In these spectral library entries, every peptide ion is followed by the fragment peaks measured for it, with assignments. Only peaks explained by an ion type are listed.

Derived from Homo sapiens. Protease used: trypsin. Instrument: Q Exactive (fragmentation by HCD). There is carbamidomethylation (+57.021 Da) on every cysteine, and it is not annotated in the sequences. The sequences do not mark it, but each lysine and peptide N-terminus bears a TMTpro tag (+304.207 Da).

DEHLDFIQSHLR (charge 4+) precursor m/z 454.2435
101.071;88 (imm. Q)
102.055;40 (imm. E)
110.072;1000 (imm. H)
112.087;26 (imm. R-NH3)
120.081;380 (imm. F)
158.092;57 (y1-NH3)
175.119;257 (y1)
213.134;59 (y3²⁺)
223.155;52 (int. HL-CO)
225.098;108 (int. SH)
229.118;42 (int. LD)
235.108;121 (int. DF-CO)
249.098;51 (int. EH-H2O)
251.150;50 (int. HL)
263.102;33 (int. DF)
267.109;50 (int. EH)
271.175;48 (y2-NH3)
288.203;157 (y2)
305.214;99 (whole tag)
312.166;29 (y5-NH3²⁺)
338.182;32 (int. SHL)
343.675;196 (b3²⁺)
366.177;34 (int. HLD)
376.186;27 (int. LDF)
400.217;44 (b4²⁺)
408.235;37 (y3-NH3)
420.241;297 (b1)
425.262;97 (y3)
457.730;539 (b5²⁺)
495.219;42 (int. EHLD)
495.265;26 (y4-NH3)
512.294;224 (y4)
521.289;100 (a2)
531.264;47 (b6²⁺)
549.284;339 (b2)
622.341;48 (y5-H2O)
623.326;135 (y5-NH3)
640.353;172 (y5)
658.348;30 (a3)
686.342;100 (b3)
735.433;54 (y6-H2O)
753.437;60 (y6)
1015.532;29 (y8)
Estimated probability: 99%